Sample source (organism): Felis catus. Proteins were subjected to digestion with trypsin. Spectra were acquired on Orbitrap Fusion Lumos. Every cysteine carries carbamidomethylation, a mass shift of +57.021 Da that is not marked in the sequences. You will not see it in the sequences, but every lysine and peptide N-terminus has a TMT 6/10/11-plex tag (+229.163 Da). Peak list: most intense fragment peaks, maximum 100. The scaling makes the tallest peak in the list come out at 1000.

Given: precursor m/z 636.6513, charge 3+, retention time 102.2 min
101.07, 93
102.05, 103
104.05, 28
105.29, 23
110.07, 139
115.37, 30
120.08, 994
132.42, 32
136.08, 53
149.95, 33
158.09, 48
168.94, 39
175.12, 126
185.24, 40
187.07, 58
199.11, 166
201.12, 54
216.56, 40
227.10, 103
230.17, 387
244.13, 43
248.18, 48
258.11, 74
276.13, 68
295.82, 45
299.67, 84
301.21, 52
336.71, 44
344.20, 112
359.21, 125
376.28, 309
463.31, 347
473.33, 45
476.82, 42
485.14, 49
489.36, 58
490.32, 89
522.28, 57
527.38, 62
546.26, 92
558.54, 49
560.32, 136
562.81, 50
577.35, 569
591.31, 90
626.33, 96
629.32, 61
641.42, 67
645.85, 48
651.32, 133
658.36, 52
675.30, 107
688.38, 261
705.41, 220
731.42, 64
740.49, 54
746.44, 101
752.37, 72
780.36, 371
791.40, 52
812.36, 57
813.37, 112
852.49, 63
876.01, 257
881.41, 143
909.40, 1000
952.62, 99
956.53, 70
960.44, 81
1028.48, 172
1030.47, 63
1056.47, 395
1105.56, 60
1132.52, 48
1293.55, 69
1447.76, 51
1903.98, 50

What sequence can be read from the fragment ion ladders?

The precursor ion (m/z 636.6513, charge 3+) has a neutral mass of 1906.932 Da.

In the y series, reading runs from the C-terminus and begins at water plus a proton (19.018):
y1 376.28: +357.26 = K(+229.16)
y2 463.31: +87.03 = S
y3 577.35: +114.04 = N
y4 705.41: +128.06 = Q
Remaining mass between the last y ion and MH+: 1202.53 = residues not identified by this step

Stepping through the b ions from the N-terminus, beginning from a proton (1.007):
b1 359.21: +358.20 = E with the terminal +229.16
b2 522.28: +163.07 = Y
b3 651.32: +129.04 = E
b4 780.36: +129.04 = E
b5 909.40: +129.04 = E
b6 1056.47: +147.07 = F

Between the cleavages of b 1056.47 and y 705.41, by the precursor mass: 147.07 = F

The peptide comes out as EYEEEFFQNSK, calculated mass 1906.935 Da.

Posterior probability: 99%
Assigned peaks: 101.07: imm Q; 102.05: imm E; 120.08: imm F; 136.08: imm Y; 230.17: tag ion; 276.13: int. FQ; 344.20: y4-H2O++; 359.21: b1; 376.28: y1; 463.31: y2; 522.28: b2; 560.32: y3-NH3; 577.35: y3; 629.32: y8++; 651.32: b3; 688.38: y4-NH3; 705.41: y4; 752.37: a4; 780.36: b4; 881.41: a5; 909.40: b5; 1028.48: a6; 1056.47: b6